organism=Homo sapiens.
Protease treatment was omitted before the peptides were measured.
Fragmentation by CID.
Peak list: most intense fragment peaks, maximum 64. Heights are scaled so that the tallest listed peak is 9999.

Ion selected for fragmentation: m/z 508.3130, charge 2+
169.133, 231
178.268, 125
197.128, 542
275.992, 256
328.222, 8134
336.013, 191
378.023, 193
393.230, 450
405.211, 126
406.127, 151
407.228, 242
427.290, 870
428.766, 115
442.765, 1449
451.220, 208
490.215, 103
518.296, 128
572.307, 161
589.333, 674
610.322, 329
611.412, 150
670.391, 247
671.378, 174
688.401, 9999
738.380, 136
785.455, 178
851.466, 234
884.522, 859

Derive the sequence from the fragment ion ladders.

At charge 2+, a precursor m/z of 508.3130 gives a neutral mass of 1014.611 Da.

y ions read from the C-terminal end; the starting point is water plus a proton (19.018):
y(n) 328.222: +309.204 = an unassigned stretch
y(n) 427.290: +99.068 = V
y(n) 611.412: +184.122 = a gap consistent with A + L/I
The whole peptide (MH+) lies 404.21 above the last y ion, matching an unassigned stretch

b series, read from the N-terminus, starting from a proton (1.007):
b(n) 405.211: +404.204 = an unassigned stretch
b(n) 518.296: +113.085 = L/I
b(n) 589.333: +71.037 = A
b(n) 688.401: +99.068 = V
b(n) 785.455: +97.054 = P
b(n) 884.522: +99.067 = V
Gap between the last b ion and the whole peptide (MH+, less water): 113.09 = L/I

Putting the steps together: [404.204]LAVPVL. This is not a full sequence. Any L could be I.

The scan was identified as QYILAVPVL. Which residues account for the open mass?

Gap 404.204 -> QYI (404.206)
Peptide mass: 1014.611 Da (calculated).

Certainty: firm
Annotation: 169.133: int VP-CO, 197.128: int VP, 328.222: y3, 405.211: b3, 427.290: y4, 518.296: b4, 572.307: b5-NH3, 589.333: b5, 611.412: y6, 670.391: b6-H2O, 671.378: b6-NH3, 688.401: b6, 785.455: b7, 884.522: b8
Probable second peptide in the scan: VFTYVGALF (2+), giving 407.228: y4, 610.322: b5, 738.380: b7, 851.466: b8